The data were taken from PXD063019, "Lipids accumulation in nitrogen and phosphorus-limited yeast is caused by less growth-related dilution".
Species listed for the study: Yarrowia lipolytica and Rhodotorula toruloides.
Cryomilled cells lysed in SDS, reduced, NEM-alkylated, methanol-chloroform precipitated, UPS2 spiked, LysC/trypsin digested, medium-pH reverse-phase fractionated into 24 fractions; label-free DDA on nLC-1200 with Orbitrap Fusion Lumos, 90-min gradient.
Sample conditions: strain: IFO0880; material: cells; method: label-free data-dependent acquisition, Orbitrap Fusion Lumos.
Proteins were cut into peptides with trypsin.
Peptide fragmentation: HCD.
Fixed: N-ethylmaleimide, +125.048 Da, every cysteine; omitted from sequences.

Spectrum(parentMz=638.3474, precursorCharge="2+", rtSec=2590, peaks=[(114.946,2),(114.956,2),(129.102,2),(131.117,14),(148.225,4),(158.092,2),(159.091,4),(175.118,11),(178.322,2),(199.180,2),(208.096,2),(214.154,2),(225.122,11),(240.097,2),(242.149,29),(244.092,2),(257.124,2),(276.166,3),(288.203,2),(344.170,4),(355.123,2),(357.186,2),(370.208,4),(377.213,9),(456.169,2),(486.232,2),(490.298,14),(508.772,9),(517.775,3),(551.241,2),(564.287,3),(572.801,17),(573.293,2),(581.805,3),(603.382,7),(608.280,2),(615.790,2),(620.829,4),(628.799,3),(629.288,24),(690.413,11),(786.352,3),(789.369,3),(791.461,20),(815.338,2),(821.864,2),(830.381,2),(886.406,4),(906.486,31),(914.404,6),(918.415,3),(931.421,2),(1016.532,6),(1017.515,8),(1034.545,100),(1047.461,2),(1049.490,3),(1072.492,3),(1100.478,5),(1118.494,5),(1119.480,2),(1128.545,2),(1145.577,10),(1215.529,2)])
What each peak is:
| m/z | ion |
|---|---|
| 175.12 | y1 +R |
| 276.17 | y2 +T |
| 377.21 | y3 +T |
| 490.30 | y4 +L |
| 603.38 | y5 +I |
| 690.41 | y6 +S |
| 791.46 | y7 +T |
| 906.49 | y8 +D |
| 1034.55 | y9 +Q |
| 517.78 | y9++ |
| 581.81 | y10++ +Q |
| 242.15 | b2 +LQ |
| 370.21 | b3 +Q |
| 158.09 | y1-NH3 |
| 1016.53 | y9-H2O |
| 1017.52 | y9-NH3 |
| 508.77 | y9-H2O++ |
| 1145.58 | y10-NH3 |
| 572.80 | y10-H2O++ |
| 573.29 | y10-NH3++ |
| 225.12 | b2-NH3 |
| 214.15 | a2 |
| 244.09 | int(QD) |
| 257.12 | int(QQ) |
Call: LQQDTSILTTR
Reliability: 0.99
Mods: none
Formula: C53H94N16O20
Monoisotopic mass: 1274.6830 Da
Error: -2.2 ppm
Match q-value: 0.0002
Protein: RHTO0S18e02520g1_1 (RHTO0S_18e02520g, A0A061BEZ5)
Location: 202-212
Neutral mass: 1274.680 Da